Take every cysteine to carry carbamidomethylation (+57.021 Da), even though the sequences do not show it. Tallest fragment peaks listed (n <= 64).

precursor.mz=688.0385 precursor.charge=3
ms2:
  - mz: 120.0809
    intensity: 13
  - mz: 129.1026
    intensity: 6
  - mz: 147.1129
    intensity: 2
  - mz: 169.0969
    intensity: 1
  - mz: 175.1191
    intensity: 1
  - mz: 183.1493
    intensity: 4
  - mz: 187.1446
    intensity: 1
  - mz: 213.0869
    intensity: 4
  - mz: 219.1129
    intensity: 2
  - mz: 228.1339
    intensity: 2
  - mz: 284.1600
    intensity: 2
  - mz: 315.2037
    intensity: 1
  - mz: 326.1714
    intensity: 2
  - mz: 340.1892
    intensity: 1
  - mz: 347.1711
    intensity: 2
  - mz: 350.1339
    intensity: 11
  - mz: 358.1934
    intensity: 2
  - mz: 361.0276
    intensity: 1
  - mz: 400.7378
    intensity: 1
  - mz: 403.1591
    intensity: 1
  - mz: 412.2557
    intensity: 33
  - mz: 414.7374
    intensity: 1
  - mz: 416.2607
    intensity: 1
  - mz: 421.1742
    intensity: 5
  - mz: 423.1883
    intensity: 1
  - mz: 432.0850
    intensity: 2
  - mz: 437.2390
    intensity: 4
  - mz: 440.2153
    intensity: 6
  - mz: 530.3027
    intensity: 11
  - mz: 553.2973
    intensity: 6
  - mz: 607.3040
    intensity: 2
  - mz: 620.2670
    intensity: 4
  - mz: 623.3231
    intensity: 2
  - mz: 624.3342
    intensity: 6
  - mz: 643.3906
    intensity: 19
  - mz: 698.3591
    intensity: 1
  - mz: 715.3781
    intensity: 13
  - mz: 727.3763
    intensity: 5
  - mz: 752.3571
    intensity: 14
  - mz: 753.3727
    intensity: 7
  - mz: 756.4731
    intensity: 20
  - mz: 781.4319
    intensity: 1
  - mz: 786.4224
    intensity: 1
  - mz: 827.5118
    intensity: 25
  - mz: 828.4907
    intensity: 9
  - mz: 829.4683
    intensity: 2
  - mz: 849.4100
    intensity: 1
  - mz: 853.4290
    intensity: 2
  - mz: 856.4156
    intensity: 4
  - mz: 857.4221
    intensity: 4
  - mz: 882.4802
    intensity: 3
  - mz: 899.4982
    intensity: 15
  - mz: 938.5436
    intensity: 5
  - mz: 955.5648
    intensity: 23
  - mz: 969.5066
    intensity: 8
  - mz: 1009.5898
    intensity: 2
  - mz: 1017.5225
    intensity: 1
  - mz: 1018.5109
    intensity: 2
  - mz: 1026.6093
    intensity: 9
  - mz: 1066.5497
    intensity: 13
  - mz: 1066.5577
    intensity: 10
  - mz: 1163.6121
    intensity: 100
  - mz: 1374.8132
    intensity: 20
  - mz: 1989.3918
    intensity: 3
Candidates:
1) FKPDLNLAPPIEWEPPAK, probability 50%
2) FKPDLNLAPPLEWEPPAK, probability 50%
The sequence fits with Ile and with Leu.
Explained peaks under the best match:
mz,ion
120.0809,immonium F
129.1026,y1-H2O
147.1129,y1
169.0969,internal-AP
213.0869,internal-PD
228.1339,internal-LN
315.2037,y3
326.1714,internal-PDL
340.1892,internal-PIE
358.1934,b6++
412.2557,y4
414.7374,b7++
437.2390,internal-PPIE
440.2153,internal-PDLN
553.2973,internal-PDLNL
623.3231,internal-PPIEW
624.3342,internal-PDLNLA
698.3591,b6-NH3
715.3781,b6
727.3763,y6
752.3571,internal-PPIEWE
856.4156,y7
857.4221,y7 isotope
882.4802,b8-NH3
899.4982,b8
969.5066,y8
1066.5577,y9
1163.6121,y10

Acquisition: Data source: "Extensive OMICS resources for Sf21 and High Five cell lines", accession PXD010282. Organisms in this study: Spodoptera frugiperda and Trichoplusia ni. The sample: strain: High Five; material: cells; extract: tryptic peptides, high pH reversed-phase prefractionated; method: MaxQuant Andromeda peak list, HCD FTMS. enzyme=trypsin. Fragment peaks have been charge-reduced to 1+ wherever their charge could be determined.